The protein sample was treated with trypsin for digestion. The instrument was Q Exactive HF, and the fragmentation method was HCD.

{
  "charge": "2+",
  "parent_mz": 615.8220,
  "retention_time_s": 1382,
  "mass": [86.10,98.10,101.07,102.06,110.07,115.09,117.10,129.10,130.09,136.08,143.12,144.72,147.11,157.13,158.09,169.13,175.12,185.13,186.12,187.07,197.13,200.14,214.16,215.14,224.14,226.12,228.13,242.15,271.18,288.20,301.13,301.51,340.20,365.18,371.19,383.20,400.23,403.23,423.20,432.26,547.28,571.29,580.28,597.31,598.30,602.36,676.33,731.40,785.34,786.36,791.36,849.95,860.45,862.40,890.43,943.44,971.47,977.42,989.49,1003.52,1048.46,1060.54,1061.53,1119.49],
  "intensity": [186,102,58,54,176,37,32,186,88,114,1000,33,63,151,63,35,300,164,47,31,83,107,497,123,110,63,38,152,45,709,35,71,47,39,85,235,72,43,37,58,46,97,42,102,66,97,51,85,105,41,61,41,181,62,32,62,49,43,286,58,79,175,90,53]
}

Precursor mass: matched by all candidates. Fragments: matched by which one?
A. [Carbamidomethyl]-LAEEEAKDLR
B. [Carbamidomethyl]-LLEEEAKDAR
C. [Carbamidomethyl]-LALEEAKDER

Selected: A, [Carbamidomethyl]-LAEEEAKDLR.

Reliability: 85%
Peak assignments: 86.10 is imm(L/I) | 102.06 is imm(E) | 143.12 is a1+ | 158.09 is y1-NH3+ | 175.12 is y1+ | 200.14 is int(AK) | 214.16 is a2+ | 224.14 is b2-H2O+ | 242.15 is b2+ | 271.18 is y2-NH3+ | 288.20 is y2+ | 371.19 is b3+ | 403.23 is y3+ | 602.36 is y5+ | 731.40 is y6+ | 860.45 is y7+ | 943.44 is b8+ | 971.47 is y8-H2O+ | 989.49 is y8+ | 1060.54 is y9+